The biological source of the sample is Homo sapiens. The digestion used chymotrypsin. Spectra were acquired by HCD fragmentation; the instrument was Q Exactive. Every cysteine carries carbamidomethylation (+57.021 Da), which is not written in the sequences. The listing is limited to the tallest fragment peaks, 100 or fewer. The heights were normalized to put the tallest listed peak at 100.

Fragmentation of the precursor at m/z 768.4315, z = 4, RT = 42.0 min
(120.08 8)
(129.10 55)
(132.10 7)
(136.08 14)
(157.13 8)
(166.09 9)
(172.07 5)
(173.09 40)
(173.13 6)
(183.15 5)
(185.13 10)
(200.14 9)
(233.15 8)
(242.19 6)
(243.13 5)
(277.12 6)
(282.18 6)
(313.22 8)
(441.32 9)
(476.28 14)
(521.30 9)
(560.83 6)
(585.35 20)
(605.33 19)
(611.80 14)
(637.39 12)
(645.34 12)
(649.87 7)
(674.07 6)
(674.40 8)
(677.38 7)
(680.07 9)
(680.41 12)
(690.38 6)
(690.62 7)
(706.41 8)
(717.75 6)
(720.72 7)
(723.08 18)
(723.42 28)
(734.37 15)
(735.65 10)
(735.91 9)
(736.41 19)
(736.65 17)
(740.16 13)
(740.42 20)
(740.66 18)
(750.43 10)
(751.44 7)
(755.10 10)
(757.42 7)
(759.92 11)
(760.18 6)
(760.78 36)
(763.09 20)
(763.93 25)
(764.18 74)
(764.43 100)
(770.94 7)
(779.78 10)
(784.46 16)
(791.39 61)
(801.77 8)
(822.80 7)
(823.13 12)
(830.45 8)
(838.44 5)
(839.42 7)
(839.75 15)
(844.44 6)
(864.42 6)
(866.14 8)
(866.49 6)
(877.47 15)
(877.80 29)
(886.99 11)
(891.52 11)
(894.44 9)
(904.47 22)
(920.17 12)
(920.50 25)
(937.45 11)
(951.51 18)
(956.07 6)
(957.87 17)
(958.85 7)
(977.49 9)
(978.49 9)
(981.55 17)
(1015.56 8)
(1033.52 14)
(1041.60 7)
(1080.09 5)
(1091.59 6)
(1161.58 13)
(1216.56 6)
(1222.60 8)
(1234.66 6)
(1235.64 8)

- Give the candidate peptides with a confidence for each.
  KALKVEDKEKELEKIKQELGEESTRL
P(correct): 0.99

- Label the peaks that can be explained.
  764.43 = parent-NH3(4+) M+1; 764.18 = parent-NH3(4+); 791.39 = y7; 760.78 = b19(3+); 877.80 = y22(3+) M+1; 723.42 = b18(3+) M+1; 920.50 = y23(3+) M+1; 763.93 = parent-H2O(4+); 904.47 = y8; 585.35 = b10(2+); 763.09 = y19(3+); 736.41 = y25(4+); 605.33 = y5; 951.51 = y16(2+); 723.08 = b18(3+); 981.55 = y25(3+); 736.65 = y25(4+) M+1; 957.87 = y24(3+); 784.46 = b7; 734.37 = y6; 877.47 = y22(3+); 1033.52 = y9; 476.28 = y4; 1161.58 = y10; 645.34 = y11(2+); 637.39 = b16(3+); 823.13 = b21(3+) M+1; 680.41 = b17(3+) M+1; 920.17 = y23(3+); 886.99 = y15(2+); 891.52 = b15(2+); 779.78 = b20(3+); 185.13 = int AL; 200.14 = b2; 521.30 = b9(2+); 680.07 = b17(3+); 441.32 = b4; 1015.56 = y17(2+); 830.45 = y14(2+); 706.41 = b12(2+); 157.13 = int AL-CO; 313.22 = b3; 649.87 = b11(2+); 770.94 = b13(2+); 1041.60 = b9; 677.38 = y17(3+); 132.10 = y1; 757.42 = y13-NH3(2+); 822.80 = b21(3+); 844.44 = y21(3+); 690.38 = y23(4+); 242.19 = int LK; 1080.09 = y18(2+); 243.13 = int EL